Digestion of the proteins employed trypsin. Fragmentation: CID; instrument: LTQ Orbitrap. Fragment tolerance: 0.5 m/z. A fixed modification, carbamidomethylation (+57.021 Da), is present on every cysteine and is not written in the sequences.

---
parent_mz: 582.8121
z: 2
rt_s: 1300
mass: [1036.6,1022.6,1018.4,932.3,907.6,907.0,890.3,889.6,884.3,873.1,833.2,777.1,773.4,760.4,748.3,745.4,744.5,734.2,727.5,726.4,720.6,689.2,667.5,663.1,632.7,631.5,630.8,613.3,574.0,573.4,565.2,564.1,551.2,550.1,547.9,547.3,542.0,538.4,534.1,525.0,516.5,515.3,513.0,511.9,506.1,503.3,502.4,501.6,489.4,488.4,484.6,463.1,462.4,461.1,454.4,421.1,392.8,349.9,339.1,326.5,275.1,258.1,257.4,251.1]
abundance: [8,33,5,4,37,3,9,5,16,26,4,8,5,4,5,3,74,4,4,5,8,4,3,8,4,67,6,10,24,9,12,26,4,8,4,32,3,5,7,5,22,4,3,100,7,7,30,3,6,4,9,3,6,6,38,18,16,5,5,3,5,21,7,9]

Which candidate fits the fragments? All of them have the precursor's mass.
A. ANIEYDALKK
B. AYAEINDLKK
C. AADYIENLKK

AADYIENLKK, labeled C. The counts of b and y ions that match are 6 for A, 7 for B and 16 for C.

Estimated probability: 0.90
Fragment assignments:
b3+: 258.1
y2+: 275.1
b4+: 421.1
y7++: 454.4
y4+: 502.4
y4+ iso1: 503.3
y8++: 511.9
y9++: 547.3
p-H2O++: 574.0
y5-H2O+: 613.3
y5+: 631.5
y5+ iso1: 632.7
y6-H2O+: 726.4
y6+: 744.5
y6+ iso1: 745.4
b7-NH3+: 760.4
y7-H2O+: 889.6
b8+: 890.3
y7+: 907.6
y8+: 1022.6